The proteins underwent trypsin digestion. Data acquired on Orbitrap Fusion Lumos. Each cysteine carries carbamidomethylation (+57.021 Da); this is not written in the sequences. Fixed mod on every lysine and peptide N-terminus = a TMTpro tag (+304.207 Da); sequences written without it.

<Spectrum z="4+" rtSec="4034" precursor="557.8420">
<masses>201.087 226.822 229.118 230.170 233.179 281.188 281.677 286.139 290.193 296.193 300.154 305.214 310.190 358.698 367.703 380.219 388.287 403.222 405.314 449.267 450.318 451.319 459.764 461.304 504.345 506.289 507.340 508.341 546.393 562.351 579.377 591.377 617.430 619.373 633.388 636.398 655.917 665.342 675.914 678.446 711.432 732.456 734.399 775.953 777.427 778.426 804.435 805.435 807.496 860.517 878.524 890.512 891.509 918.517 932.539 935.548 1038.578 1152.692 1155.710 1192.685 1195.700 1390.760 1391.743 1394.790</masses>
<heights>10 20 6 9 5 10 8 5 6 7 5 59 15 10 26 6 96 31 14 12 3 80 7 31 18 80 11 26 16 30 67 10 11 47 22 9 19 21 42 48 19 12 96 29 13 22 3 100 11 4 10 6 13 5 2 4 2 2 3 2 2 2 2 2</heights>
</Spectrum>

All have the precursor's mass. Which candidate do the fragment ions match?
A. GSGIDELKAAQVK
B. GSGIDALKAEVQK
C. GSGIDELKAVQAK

Candidate B, GSGIDALKAEVQK. Matched b and y ions: 7 for A, 16 for B and 5 for C.

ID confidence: 99%
Peak assignments: y_1 (451.319), y_2 (579.377), y_2++ (290.193), y_3 (678.446), y_4 (807.496), y_5 (878.524), y_6++ (655.917), b_2 (449.267), b_3 (506.289), b_4 (619.373), b_5 (734.399), b_6 (805.435), b_7 (918.517), b_8++ (675.914), b_9++ (711.432), b_10++ (775.953), y_2-NH3 (562.351), y_2-NH3++ (281.677), y_5-H2O (860.517), a_4 (591.377), int. AE (201.087), int. ID (229.118), int. GID (286.139), int. IDA (300.154), int. KA (504.345), int. LK (546.393), int. ALK (617.430), int. KAE (633.388), int. DALK (732.456), tag ion (305.214)
Another precursor seems to contribute: DSGTILFQGK, 3+, precursor 558.66. Ions: y_2 (508.341), y_3 (636.398), b_4 (665.342), b_5 (778.426), b_6 (891.509), b_7 (1038.578)